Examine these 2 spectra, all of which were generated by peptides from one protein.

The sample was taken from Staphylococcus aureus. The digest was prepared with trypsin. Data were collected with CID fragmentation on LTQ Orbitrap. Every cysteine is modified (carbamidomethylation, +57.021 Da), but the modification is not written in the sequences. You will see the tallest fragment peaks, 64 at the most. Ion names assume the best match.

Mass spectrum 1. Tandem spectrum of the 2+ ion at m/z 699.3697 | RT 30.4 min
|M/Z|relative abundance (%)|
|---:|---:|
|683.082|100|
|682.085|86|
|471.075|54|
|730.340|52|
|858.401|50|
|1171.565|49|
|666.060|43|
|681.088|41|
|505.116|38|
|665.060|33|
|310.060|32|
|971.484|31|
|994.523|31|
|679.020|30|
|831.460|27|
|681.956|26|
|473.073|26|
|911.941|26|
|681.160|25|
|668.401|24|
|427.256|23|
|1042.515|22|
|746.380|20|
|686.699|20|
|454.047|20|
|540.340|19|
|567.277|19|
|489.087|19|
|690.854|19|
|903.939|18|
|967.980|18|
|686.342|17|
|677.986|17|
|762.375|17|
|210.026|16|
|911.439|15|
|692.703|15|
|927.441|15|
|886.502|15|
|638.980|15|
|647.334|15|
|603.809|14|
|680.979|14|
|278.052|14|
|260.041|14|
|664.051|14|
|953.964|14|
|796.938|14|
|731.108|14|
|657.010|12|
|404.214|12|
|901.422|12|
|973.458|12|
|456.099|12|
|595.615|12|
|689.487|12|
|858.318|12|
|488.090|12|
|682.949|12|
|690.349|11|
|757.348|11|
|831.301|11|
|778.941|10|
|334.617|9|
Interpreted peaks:
404.214  y3
567.277  y4
730.340  y5
858.401  y6
971.484  y7
1042.515  y8
1171.565  y9
427.256  b4
540.340  b5
668.401  b6
831.460  b7
994.523  b8
690.854  prec-NH3^2
Assignment: LIEAIQYYQEK
Match confidence: near certain

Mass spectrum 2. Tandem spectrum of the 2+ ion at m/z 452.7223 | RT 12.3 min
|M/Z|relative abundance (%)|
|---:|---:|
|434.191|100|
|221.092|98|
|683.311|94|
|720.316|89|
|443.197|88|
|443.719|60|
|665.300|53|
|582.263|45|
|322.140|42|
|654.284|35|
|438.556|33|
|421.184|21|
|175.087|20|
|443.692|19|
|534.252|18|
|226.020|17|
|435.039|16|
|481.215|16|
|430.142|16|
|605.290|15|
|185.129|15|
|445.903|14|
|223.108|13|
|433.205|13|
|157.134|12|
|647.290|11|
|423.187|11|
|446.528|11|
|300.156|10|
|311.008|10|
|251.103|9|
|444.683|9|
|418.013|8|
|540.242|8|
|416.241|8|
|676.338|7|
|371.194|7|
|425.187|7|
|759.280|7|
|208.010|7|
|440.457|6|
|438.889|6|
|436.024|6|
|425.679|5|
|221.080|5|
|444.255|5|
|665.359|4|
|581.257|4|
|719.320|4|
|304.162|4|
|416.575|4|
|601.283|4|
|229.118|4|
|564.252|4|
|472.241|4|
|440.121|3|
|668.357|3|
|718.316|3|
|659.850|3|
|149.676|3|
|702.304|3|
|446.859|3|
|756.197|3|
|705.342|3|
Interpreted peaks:
304.162  y2
433.205  y3
534.252  y4
605.290  y5
720.316  y6
185.129  b2
300.156  b3
371.194  b4
472.241  b5
601.283  b6
702.304  y6-H2O
157.134  a2
443.719  prec-H2O^2
Assignment: ALDATEER
Match confidence: near certain

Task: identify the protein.
Probable dual-specificity RNA methyltransferase RlmN (rlmN, Q99UQ0).

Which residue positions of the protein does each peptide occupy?
ALDATEER (160-167), LIEAIQYYQEK (256-266).

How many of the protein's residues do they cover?
Covered: 19 of 364 residues = 5%.